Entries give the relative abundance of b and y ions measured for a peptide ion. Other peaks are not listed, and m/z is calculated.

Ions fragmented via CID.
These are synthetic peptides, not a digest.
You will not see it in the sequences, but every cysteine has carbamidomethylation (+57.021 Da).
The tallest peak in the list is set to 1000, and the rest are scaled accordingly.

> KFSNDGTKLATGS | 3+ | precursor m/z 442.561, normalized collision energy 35
163.071   86 = y2
182.105   1 = b3 2+
239.126   3 = b4 2+
264.119   61 = y3
276.171   19 = b2
288.671   11 = y6 2+
296.640   54 = b5 2+
325.151   43 = b6 2+
335.156   36 = y4
339.195   17 = y7 2+
363.203   14 = b3
367.706   60 = y8 2+
375.674   75 = b7 2+
425.219   1000 = y9 2+
439.722   2 = b8 2+
448.240   22 = y5
477.246   30 = b4
482.241   7 = y10 2+
496.264   40 = b9 2+
525.757   29 = y11 2+
531.783   378 = b10 2+
576.335   72 = y6
582.306   231 = b11 2+
592.273   218 = b5
599.291   34 = y12 2+
610.817   587 = b12 2+
649.294   20 = b6
677.383   26 = y7
734.404   17 = y8
750.342   34 = b7
878.437   2 = b8
991.521   1 = b9

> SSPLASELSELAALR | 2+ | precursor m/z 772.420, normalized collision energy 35
272.124   3 = b3
288.203   58 = y2
359.240   209 = y3
385.208   21 = b4
430.277   173 = y4
456.245   55 = b5
501.285   1 = y9 2+
543.277   154 = b6
543.361   154 = y5
580.320   2 = y11 2+
672.320   190 = b7
672.404   190 = y6
685.388   1000 = y13 2+
728.904   8 = y14 2+
759.436   253 = y7
785.404   46 = b8
872.436   238 = b9
872.520   238 = y8
1001.479   162 = b10
1001.563   162 = y9
1088.595   283 = y10
1114.563   125 = b11
1159.632   111 = y11
1185.600   176 = b12
1256.637   78 = b13
1272.716   11 = y12
1369.721   106 = b14
1369.769   106 = y13

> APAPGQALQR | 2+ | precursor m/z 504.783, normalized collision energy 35
169.097   138 = b2
175.119   23 = y1
240.134   203 = b3
303.178   37 = y2
308.182   7 = y5 2+
337.187   22 = b4
385.219   1000 = y7 2+
394.208   11 = b5
416.262   47 = y3
420.738   570 = y8 2+
469.264   271 = y9 2+
487.299   134 = y4
522.267   18 = b6
593.304   16 = b7
615.357   36 = y5
672.379   106 = y6
706.388   19 = b8
769.432   875 = y7
834.447   15 = b9
840.469   186 = y8
937.521   4 = y9

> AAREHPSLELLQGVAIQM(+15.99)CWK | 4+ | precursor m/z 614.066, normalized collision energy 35
189.100   3 = b5 3+
221.450   3 = b6 3+
247.115   9 = y3 2+
250.461   3 = b7 3+
283.146   19 = b5 2+
288.156   19 = b8 3+
299.183   23 = b3
320.633   17 = y4 2+
331.170   4 = b9 3+
333.192   56 = y2
375.188   10 = b7 2+
384.662   98 = y5 2+
406.559   44 = b11 3+
428.225   28 = b4
441.204   247 = y6 2+
449.246   109 = b12 3+
468.253   446 = b13 3+
476.723   168 = y7 2+
493.223   107 = y3
496.251   43 = b9 2+
501.276   795 = b14 3+
524.955   795 = b15 3+
526.257   159 = y8 2+
552.793   231 = b10 2+
554.768   65 = y9 2+
565.284   106 = b5
605.336   455 = b17 3+
609.336   2 = b11 2+
618.797   13 = y10 2+
640.258   213 = y4
654.347   232 = b18 3+
662.337   17 = b6
673.365   332 = b12 2+
675.339   48 = y11 2+
701.875   896 = b13 2+
707.691   136 = b19 3+
749.369   156 = b7
751.410   646 = b14 2+
768.317   485 = y5
769.717   363 = b20 3+
786.928   1000 = b15 2+
794.740   44 = y20 3+
796.402   34 = y13 2+
843.470   138 = b16 2+
852.944   50 = y14 2+
862.453   25 = b8
881.401   261 = y6
896.460   10 = y15 2+
907.500   76 = b17 2+
952.438   323 = y7
981.017   53 = b18 2+
991.496   5 = b9
1013.516   12 = y17 2+
1051.506   10 = y8
1061.033   52 = b19 2+
1104.580   18 = b10
1108.528   33 = y9
1156.088   4 = y19 2+
1236.586   2 = y10
1501.812   1 = b14

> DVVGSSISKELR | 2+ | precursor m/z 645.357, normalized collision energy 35
215.103   98 = b2
288.203   399 = y2
314.171   35 = b3
371.193   39 = b4
373.232   12 = y6 2+
416.748   32 = y7 2+
417.246   77 = y3
437.237   1 = b9 2+
458.225   27 = b5
460.264   100 = y8 2+
488.775   368 = y9 2+
501.759   4 = b10 2+
538.309   1000 = y10 2+
545.257   92 = b6
545.341   92 = y4
558.301   2 = b11 2+
587.843   288 = y11 2+
632.373   302 = y5
658.341   10 = b7
745.373   223 = b8
745.457   223 = y6
832.489   229 = y7
873.468   13 = b9
919.521   187 = y8
976.542   479 = y9
1002.510   249 = b10
1075.611   153 = y10
1115.594   34 = b11

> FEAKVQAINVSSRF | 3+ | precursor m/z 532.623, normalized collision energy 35
166.086   58 = y1
277.118   44 = b2
288.163   1 = b5 2+
298.164   8 = y5 2+
322.187   6 = y2
348.155   8 = b3
352.192   4 = b6 2+
355.185   28 = y6 2+
387.711   29 = b7 2+
409.219   44 = y3
411.727   11 = y7 2+
444.253   102 = b8 2+
447.246   9 = y8 2+
476.250   12 = b4
496.251   228 = y4
501.274   63 = b9 2+
511.275   31 = y9 2+
550.809   100 = b10 2+
575.319   8 = b5
594.325   15 = b11 2+
595.320   102 = y5
624.857   10 = y11 2+
637.841   1 = b12 2+
660.375   114 = y12 2+
703.377   13 = b6
709.363   197 = y6
715.891   1000 = b13 2+
724.896   14 = y13 2+
774.414   76 = b7
822.447   6 = y7
887.499   41 = b8
893.484   7 = y8
1001.541   12 = b9
1021.543   1 = y9
1120.611   1 = y10
1187.642   1 = b11

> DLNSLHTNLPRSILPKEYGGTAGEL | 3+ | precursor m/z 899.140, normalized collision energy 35
261.145   3 = y2
318.166   4 = y3
340.672   2 = b6 2+
343.161   16 = b3
389.203   16 = y4
391.196   3 = b7 2+
430.193   46 = b4
448.217   1 = b8 2+
490.251   18 = y5
504.759   6 = b9 2+
543.277   39 = b5
547.272   11 = y6
553.285   9 = b10 2+
561.277   34 = y11 2+
604.294   25 = y7
617.819   26 = y12 2+
631.336   30 = b11 2+
674.361   34 = y13 2+
674.852   105 = b12 2+
680.336   101 = b6
717.877   108 = y14 2+
731.394   249 = b13 2+
767.357   58 = y8
781.384   119 = b7
787.936   1000 = b14 2+
836.462   43 = b15 2+
844.454   259 = y16 2+
900.996   10 = y17 2+
958.018   129 = y18 2+
965.031   30 = b17 2+
1008.511   452 = b9
1008.542   452 = y19 2+
1024.495   17 = y10
1046.563   55 = b18 2+
1075.074   49 = b19 2+
1077.071   786 = y20 2+
1103.584   114 = b20 2+
1105.564   18 = b10
1121.547   234 = y11
1133.613   150 = y21 2+
1154.108   84 = b21 2+
1177.129   153 = y22 2+
1189.627   100 = b22 2+
1218.138   52 = b23 2+
1234.631   263 = y12
1261.665   5 = b11
1282.659   64 = b24 2+
1290.693   1 = y24 2+
1347.715   15 = y13
1348.697   11 = b12
1434.747   11 = y14
1461.781   12 = b13
1574.865   58 = b14
1590.849   1 = y15
1671.918   1 = b15
1687.901   5 = y16
1800.985   1 = y17
1929.055   1 = b17

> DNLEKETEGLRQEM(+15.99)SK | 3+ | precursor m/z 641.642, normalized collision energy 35
230.077   217 = b2
234.145   56 = y2
319.644   4 = y5 2+
343.161   121 = b3
365.174   17 = b6 2+
381.180   94 = y3
454.237   92 = y7 2+
472.204   94 = b4
480.219   23 = b8 2+
482.748   517 = y8 2+
510.223   92 = y4
547.269   132 = y9 2+
565.272   554 = b10 2+
597.793   639 = y10 2+
600.299   157 = b5
643.323   6 = b11 2+
662.314   535 = y11 2+
707.352   60 = b12 2+
726.362   910 = y12 2+
729.341   120 = b6
771.873   230 = b13 2+
790.883   1000 = y13 2+
794.383   76 = y6
830.389   95 = b7
845.391   129 = b14 2+
847.425   506 = y14 2+
888.907   143 = b15 2+
904.446   21 = y15 2+
907.467   38 = y7
959.432   101 = b8
964.488   56 = y8
1016.453   15 = b9
1093.531   6 = y9
1129.537   6 = b10
1194.578   5 = y10
1285.638   1 = b11
1323.621   7 = y11
1451.716   2 = y12
1542.740   3 = b13

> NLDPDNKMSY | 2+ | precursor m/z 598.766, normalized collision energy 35
182.081   122 = y1
228.134   413 = b2
269.113   244 = y2
343.161   269 = b3
379.163   3 = y6 2+
399.193   15 = b7 2+
400.154   42 = y3
427.689   79 = y7 2+
440.214   4 = b4
464.713   27 = b8 2+
485.203   183 = y8 2+
508.229   531 = b9 2+
528.249   28 = y4
541.745   36 = y9 2+
555.241   36 = b5
642.292   34 = y5
669.284   19 = b6
757.319   19 = y6
797.379   44 = b7
854.371   1000 = y7
928.419   368 = b8
969.398   766 = y8
1015.451   380 = b9
1082.482   4 = y9

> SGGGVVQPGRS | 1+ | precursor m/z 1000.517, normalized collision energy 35
319.172   4 = y3
358.172   45 = b5
416.225   102 = y4
457.241   55 = b6
544.284   55 = y5
585.299   74 = b7
643.352   41 = y6
739.373   12 = b9
742.421   17 = y7
799.442   15 = y8
856.464   49 = y9
895.474   503 = b10
913.485   1000 = y10

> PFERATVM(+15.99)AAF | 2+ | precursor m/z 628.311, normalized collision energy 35
237.123   14 = y2
245.128   14 = b2
301.158   3 = b5 2+
308.160   14 = y3
374.171   37 = b3
401.216   10 = b7 2+
455.196   36 = y4
474.734   254 = b8 2+
510.253   851 = b9 2+
530.272   33 = b4
545.771   1000 = b10 2+
554.264   37 = y5
579.784   7 = y10 2+
601.309   61 = b5
655.312   6 = y6
702.357   37 = b6
726.349   9 = y7
801.425   108 = b7
882.450   10 = y8
948.461   60 = b8
1011.493   16 = y9
1019.498   38 = b9
1090.535   37 = b10
1158.561   4 = y10

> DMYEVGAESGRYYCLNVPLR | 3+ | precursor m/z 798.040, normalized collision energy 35
247.075   17 = b2
288.203   9 = y2
356.229   11 = y6 2+
385.256   203 = y3
410.138   48 = b3
436.245   25 = y7 2+
484.324   109 = y4
517.776   32 = y8 2+
539.181   103 = b4
598.256   175 = b11 2+
598.367   175 = y5
599.308   85 = y9 2+
638.249   133 = b5
677.358   92 = y10 2+
679.788   79 = b12 2+
695.271   62 = b6
705.869   215 = y11 2+
711.451   137 = y6
749.385   277 = y12 2+
761.319   144 = b13 2+
766.308   241 = b7
813.906   181 = y13 2+
841.335   143 = b14 2+
849.425   206 = y14 2+
871.482   194 = y7
877.936   1000 = y15 2+
895.350   96 = b8
897.877   150 = b15 2+
927.470   430 = y16 2+
954.898   164 = b16 2+
982.382   98 = b9
991.991   346 = y17 2+
1004.432   626 = b17 2+
1034.545   68 = y8
1039.404   100 = b10
1073.523   375 = y18 2+
1109.501   48 = b19 2+
1195.505   25 = b11
1197.609   22 = y9
1358.568   45 = b12
1497.763   3 = y12
1521.631   16 = b13
1681.662   2 = b14